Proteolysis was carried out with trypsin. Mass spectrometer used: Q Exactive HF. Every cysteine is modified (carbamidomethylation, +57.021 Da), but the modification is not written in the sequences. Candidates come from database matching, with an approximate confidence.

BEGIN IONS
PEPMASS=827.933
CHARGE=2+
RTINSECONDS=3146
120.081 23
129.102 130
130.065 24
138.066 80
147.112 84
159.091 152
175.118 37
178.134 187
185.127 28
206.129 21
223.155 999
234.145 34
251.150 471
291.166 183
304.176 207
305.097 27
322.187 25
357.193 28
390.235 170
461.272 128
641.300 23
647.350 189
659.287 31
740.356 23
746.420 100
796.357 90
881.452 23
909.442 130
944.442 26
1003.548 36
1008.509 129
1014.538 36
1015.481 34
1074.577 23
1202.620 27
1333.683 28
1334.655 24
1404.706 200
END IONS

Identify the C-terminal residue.
K = lysine.

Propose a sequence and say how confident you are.
* HIAGSDASGIVWAVGSK (confidence 0.99)

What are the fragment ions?
129.102	y1-H2O
147.112	y1
159.091	Imm-W
185.127	int(IA)
223.155	a2
234.145	y2
251.150	b2
291.166	y3
304.176	b3-H2O
322.187	b3
357.193	int(VWA)
390.235	y4
461.272	y5
647.350	y6
746.420	y7
796.357	b9
881.452	a10
909.442	b10
1003.548	y10
1008.509	b11
1333.683	y14
1404.706	y15

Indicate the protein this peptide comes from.
Crotonyl-CoA carboxylase/reductase (SAMN04488557_0099, A0A1I7MTN1, Hyphomicrobium facile), residues 106 to 122; the same sequence is also encoded elsewhere (other genes: 1).

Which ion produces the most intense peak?
m/z 223.155 = a2; the first 2 residues (HI), charge 1+, minus CO.